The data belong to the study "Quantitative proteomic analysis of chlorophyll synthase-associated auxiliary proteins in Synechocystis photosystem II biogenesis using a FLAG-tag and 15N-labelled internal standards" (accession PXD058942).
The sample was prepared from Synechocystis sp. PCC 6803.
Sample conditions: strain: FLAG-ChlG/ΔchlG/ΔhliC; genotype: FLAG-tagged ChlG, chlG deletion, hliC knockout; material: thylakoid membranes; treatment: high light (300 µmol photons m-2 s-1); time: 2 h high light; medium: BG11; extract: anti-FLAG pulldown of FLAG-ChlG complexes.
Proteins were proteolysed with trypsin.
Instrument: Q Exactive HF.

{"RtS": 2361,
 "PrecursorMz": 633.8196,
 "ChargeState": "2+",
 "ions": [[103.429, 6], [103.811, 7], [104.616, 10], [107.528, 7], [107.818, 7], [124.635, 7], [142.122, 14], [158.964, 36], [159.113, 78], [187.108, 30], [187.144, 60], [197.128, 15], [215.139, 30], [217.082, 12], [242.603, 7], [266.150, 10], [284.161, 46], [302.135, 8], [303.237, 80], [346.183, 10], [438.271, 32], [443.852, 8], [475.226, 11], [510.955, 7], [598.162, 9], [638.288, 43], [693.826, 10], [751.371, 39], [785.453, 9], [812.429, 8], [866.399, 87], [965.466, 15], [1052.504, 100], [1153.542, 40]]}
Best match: ITSVDLYENGR (confidence 0.99)
PTMs: none
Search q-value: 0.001
Protein: ATP-dependent zinc metalloprotease FtsH 2 (ftsH2, Q55700)
Species: Synechocystis sp.
Order not fixed by the main ion series: N9-R11
Labelled peaks: 159.11: internal SV-CO; 187.11: internal SV; 187.14: a2+; 197.13: b2-H2O+; 215.14: b2+; 284.16: b3-H2O+; 302.14: internal SVD; 346.18: y3+; 475.23: y4+; 638.29: y5+; 751.37: y6+; 866.40: y7+; 965.47: y8+; 1052.50: y9+; 1153.54: y10+